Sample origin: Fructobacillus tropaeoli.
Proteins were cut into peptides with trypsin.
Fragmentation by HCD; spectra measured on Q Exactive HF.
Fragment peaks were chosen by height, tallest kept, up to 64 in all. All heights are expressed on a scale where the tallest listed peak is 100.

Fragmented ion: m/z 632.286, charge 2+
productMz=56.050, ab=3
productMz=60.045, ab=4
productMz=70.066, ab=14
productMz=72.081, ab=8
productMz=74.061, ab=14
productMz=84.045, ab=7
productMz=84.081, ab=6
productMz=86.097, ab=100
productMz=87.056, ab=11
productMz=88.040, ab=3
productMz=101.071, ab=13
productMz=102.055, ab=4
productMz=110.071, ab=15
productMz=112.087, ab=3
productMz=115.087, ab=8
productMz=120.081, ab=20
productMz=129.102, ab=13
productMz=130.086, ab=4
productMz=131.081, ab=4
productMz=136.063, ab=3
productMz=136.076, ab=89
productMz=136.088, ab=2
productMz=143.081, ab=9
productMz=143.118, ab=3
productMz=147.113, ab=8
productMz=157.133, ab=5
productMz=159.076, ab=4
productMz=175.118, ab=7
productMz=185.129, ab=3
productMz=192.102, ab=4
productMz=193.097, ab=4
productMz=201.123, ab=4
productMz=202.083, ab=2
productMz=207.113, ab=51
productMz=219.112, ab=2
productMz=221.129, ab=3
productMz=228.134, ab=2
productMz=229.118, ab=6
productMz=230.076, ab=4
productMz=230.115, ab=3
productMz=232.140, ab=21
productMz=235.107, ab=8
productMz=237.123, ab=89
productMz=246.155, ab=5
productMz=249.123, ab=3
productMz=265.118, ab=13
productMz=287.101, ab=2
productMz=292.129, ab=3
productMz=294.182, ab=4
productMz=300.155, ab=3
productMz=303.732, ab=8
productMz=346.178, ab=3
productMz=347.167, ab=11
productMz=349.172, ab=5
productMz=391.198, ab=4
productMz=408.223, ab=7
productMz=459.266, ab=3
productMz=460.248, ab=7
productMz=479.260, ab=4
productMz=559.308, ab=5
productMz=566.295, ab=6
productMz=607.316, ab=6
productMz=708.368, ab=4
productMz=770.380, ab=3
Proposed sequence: TYNDGFSANFK, 99%
PTMs: none
Chemical formula: C57H78N14O19
Theoretical neutral mass: 1262.5568 Da
Matched intensity: 44%
Bonds covered: 7 of 10
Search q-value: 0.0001
Measured neutral mass: 1262.557 Da
Order not shown by the fragments: T1-Y2, N3-D4, G5-F6
Fragment assignments: 60.045 is imm S | 74.061 is a1 | 84.081 is imm K-NH3 | 87.056 is imm N | 88.040 is imm D | 120.081 is imm F | 129.102 is y1-H2O | 130.086 is y1-NH3 | 136.076 is imm Y | 147.113 is y1 | 237.123 is a2 | 265.118 is b2 | 287.101 is int. NDG | 292.129 is int. GFS | 294.182 is y2 | 391.198 is y3-NH3 | 408.223 is y3 | 479.260 is y4 | 566.295 is y5 | 770.380 is y7